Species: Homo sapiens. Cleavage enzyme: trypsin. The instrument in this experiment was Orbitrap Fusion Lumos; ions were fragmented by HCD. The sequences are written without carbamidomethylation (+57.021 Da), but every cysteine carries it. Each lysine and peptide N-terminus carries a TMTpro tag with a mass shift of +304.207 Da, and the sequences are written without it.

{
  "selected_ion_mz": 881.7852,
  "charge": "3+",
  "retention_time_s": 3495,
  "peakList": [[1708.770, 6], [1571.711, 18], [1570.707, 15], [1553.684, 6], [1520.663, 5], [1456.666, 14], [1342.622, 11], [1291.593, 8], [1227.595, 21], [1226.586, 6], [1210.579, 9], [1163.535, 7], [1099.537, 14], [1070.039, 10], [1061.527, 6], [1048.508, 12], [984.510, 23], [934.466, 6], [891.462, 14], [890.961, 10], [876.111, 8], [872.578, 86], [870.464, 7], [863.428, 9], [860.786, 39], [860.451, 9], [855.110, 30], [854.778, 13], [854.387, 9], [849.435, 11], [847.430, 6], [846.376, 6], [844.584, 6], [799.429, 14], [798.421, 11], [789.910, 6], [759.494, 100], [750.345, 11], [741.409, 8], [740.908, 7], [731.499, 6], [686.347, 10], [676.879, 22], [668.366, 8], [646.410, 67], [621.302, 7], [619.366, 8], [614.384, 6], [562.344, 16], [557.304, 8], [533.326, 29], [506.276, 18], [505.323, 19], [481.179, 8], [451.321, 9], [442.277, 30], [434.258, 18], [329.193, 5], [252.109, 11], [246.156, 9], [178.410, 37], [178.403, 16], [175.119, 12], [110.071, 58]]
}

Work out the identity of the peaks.
imm(H) at 110.071; y1 at 175.119; y2 at 246.156; internal-HN at 252.109; y3-CH4SO at 329.193; b1 at 434.258; y4-CH4SO at 442.277; internal-HNND at 481.179; b6^2 at 505.323; y4 at 506.276; b2 at 533.326; y5-CH4SO at 557.304; b7^2 at 562.344; b8^2 at 619.366; y5 at 621.302; b3 at 646.410; b9-NH3^2 at 668.366; b9^2 at 676.879; y6-CH4SO at 686.347; a4 at 731.499; b10^2 at 740.908; b10^2 13C at 741.409; y6 at 750.345; b4 at 759.494; b11-NH3^2 at 789.910; b11^2 at 798.421; y7-CH4SO at 799.429; a5 at 844.584; precursor-CH4SO^3 at 860.451; y7 at 863.428; y8-CH4SO at 870.464; b5 at 872.578; precursor-NH3^3 at 876.111; b13^2 at 890.961; b13^2 13C at 891.462; y8 at 934.466; y9-CH4SO at 984.510; y9 at 1048.508; y10-CH4SO at 1099.537; y10 at 1163.535; y11-CH4SO at 1227.595; y11 at 1291.593; y12-CH4SO at 1342.622; y13-CH4SO at 1456.666; y13 at 1520.663; y14-CH4SO at 1570.707; y14-CH4SO 13C at 1571.711

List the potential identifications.
EVLLLHNNDQDNALEDLM(ox)AR (0.99)